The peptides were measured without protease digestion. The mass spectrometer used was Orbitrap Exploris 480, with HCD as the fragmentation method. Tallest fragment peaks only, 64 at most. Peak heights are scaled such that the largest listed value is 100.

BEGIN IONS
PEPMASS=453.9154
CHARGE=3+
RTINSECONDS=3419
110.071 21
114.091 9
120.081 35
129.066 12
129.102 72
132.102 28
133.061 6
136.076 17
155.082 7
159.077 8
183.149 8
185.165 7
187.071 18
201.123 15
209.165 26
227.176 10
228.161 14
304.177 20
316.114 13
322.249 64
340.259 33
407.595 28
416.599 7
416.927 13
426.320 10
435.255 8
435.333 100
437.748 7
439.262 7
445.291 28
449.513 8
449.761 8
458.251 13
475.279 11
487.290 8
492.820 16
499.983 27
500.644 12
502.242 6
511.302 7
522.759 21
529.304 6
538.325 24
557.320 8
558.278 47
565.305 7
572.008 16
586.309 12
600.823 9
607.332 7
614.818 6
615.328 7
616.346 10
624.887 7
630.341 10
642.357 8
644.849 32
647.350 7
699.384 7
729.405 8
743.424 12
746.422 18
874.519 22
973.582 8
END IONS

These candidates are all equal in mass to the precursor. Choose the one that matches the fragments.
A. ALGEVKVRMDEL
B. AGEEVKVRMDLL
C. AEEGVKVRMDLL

B, AGEEVKVRMDLL. The matched b and y ions number 3 for A, 11 for B and 9 for C.

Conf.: 99%
Identified fragments:
| m/z | ion |
|---|---|
| 114.091 | y1-H2O |
| 129.066 | b2 |
| 132.102 | y1 |
| 227.176 | y2-H2O |
| 487.290 | y8^2 |
| 558.278 | b10^2 |
| 607.332 | y10-H2O^2 |
| 614.818 | b11^2 |
| 616.346 | y10^2 |
| 644.849 | y11^2 |
| 647.350 | y5 |
| 729.405 | y6-NH3 |
| 746.422 | y6 |
| 874.519 | y7 |
| 973.582 | y8 |